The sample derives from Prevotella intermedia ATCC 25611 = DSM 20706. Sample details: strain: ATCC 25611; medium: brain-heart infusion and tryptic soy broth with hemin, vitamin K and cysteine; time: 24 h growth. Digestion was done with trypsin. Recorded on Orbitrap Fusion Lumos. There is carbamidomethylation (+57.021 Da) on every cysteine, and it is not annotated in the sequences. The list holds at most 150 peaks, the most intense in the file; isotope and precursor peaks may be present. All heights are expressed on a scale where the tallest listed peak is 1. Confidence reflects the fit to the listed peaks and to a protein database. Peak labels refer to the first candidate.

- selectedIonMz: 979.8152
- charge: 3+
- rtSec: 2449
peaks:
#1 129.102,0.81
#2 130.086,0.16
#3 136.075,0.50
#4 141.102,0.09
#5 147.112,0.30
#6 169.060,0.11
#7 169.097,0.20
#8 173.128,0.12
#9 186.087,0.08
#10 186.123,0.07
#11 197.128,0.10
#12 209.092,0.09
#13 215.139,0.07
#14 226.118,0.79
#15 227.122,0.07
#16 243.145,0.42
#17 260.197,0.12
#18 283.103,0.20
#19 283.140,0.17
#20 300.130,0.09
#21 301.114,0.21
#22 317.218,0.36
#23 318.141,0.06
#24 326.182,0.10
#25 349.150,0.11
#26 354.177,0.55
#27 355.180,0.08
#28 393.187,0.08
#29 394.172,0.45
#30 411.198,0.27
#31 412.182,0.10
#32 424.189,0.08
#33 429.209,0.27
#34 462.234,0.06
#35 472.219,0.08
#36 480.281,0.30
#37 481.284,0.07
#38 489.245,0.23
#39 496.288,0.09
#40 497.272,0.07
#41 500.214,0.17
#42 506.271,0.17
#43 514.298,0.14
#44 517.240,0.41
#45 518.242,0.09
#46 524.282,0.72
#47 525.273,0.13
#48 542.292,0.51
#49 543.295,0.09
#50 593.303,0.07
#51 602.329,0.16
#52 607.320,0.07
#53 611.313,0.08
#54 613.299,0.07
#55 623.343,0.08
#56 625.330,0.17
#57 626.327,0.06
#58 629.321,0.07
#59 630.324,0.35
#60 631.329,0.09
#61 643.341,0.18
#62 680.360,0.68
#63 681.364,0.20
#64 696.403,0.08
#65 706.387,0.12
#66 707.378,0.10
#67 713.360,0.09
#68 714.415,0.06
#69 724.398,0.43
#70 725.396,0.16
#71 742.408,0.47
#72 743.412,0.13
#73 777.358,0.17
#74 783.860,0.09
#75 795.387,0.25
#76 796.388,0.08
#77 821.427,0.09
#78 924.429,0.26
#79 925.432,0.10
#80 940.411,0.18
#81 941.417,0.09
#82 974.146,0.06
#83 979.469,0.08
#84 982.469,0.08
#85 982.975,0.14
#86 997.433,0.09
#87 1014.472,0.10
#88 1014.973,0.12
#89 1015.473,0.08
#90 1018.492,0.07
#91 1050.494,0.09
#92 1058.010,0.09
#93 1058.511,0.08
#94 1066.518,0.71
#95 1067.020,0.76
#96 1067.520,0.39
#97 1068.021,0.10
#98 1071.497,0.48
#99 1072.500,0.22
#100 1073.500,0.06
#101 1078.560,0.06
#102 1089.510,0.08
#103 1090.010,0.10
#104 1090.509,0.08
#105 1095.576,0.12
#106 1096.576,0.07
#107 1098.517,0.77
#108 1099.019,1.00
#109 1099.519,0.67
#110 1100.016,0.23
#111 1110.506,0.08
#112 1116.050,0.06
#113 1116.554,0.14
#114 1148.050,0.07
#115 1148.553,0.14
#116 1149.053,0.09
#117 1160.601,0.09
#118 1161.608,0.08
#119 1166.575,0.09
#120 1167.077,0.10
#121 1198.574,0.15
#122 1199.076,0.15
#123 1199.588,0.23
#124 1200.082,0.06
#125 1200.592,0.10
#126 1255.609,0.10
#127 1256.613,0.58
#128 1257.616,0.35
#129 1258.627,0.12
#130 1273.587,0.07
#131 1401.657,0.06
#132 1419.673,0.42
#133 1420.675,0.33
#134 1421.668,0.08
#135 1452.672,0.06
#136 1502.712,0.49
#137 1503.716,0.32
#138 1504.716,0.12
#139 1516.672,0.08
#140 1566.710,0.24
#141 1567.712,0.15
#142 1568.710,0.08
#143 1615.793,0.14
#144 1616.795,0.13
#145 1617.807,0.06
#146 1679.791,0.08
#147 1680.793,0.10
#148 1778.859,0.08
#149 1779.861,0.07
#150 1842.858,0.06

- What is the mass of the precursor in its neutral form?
  2936.424 Da, calculated as (m/z − 1.00728) × 3.

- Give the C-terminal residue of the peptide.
  K (lysine).

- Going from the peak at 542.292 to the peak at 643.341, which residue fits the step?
  The gap is 101.049, which matches threonine (T), residue mass 101.048.

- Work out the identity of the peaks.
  [(129.102, "y1-H2O+"), (130.086, "y1-NH3+"), (136.075, "Imm-Y"), (141.102, "int PA-CO"), (147.112, "y1+"), (169.060, "b2-H2O+"), (169.097, "int PA"), (186.087, "int GQ"), (186.123, "int GK"), (197.128, "int VP"), (215.139, "int IT"), (226.118, "int PAG"), (227.122, "int PAG iso1"), (243.145, "int NK"), (260.197, "y2+"), (283.103, "b3-H2O+"), (301.114, "b3+"), (317.218, "y3+"), (349.150, "int GQY"), (354.177, "int PAGQ"), (355.180, "int PAGQ iso1"), (411.198, "b4-H2O+"), (412.182, "b4-NH3+"), (424.189, "int YIM[Oxidation]"), (429.209, "b4+"), (462.234, "int GQYI"), (480.281, "y4+"), (481.284, "y4+ iso1"), (514.298, "a5+"), (517.240, "int PAGQY"), (518.242, "int PAGQY iso1"), (524.282, "b5-H2O+"), (542.292, "b5+"), (543.295, "b5+ iso1"), (623.343, "y5+"), (625.330, "b6-H2O+"), (630.324, "int PAGQYI"), (631.329, "int PAGQYI iso1"), (643.341, "b6+"), (680.360, "y6+"), (681.364, "y6+ iso1"), (714.415, "a7+"), (724.398, "b7-H2O+"), (725.396, "b7-H2O+ iso1"), (742.408, "b7+"), (743.412, "b7+ iso1"), (783.860, "y13++"), (795.387, "y7+"), (796.388, "y7+ iso1"), (924.429, "y8+"), (925.432, "y8+ iso1"), (974.146, "parent-NH3+++"), (982.469, "y17-CH4SO++"), (982.975, "y17-CH4SO++ iso1"), (1014.472, "y17++"), (1014.973, "y17++ iso1"), (1015.473, "y17++ iso2"), (1066.518, "y19-CH4SO++"), (1067.020, "y19-CH4SO++ iso1"), (1067.520, "y19-CH4SO++ iso2"), (1068.021, "y19-CH4SO++ iso3"), (1071.497, "y9+"), (1072.500, "y9+ iso1"), (1073.500, "y9+ iso2"), (1078.560, "b11-NH3+"), (1089.510, "y19-H2O++"), (1090.010, "y19-H2O++ iso1"), (1090.509, "y19-H2O++ iso2"), (1095.576, "b11+"), (1096.576, "b11+ iso1"), (1098.517, "y19++"), (1099.019, "y19++ iso1"), (1099.519, "y19++ iso2"), (1100.016, "y19++ iso3"), (1116.050, "y20-CH4SO++"), (1116.554, "y20-CH4SO++ iso1"), (1148.050, "y20++"), (1148.553, "y20++ iso1"), (1149.053, "y20++ iso2"), (1166.575, "y21-CH4SO++"), (1167.077, "y21-CH4SO++ iso1"), (1198.574, "y21++"), (1199.076, "y21++ iso1"), (1199.588, "y21++ iso2"), (1200.082, "y21++ iso3"), (1256.613, "y11+"), (1257.616, "y11+ iso1"), (1258.627, "y11+ iso2"), (1401.657, "y12-H2O+"), (1419.673, "y12+"), (1420.675, "y12+ iso1"), (1421.668, "y12+ iso2"), (1502.712, "y13-CH4SO+"), (1503.716, "y13-CH4SO+ iso1"), (1504.716, "y13-CH4SO+ iso2"), (1566.710, "y13+"), (1567.712, "y13+ iso1"), (1568.710, "y13+ iso2"), (1615.793, "y14-CH4SO+"), (1616.795, "y14-CH4SO+ iso1"), (1617.807, "y14-CH4SO+ iso2"), (1679.791, "y14+"), (1680.793, "y14+ iso1"), (1778.859, "y15-CH4SO+"), (1779.861, "y15-CH4SO+ iso1"), (1842.858, "y15+")]

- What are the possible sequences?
  EGNKITVPAGQYIM[Oxidation]YGKFEDGE[Methyl]YGIK
Conf.: good, 90%

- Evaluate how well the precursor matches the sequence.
  With a calculated m/z of 979.8161, the error comes to -1.0 ppm.

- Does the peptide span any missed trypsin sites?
  Missed sites: 2, after K4 and K17.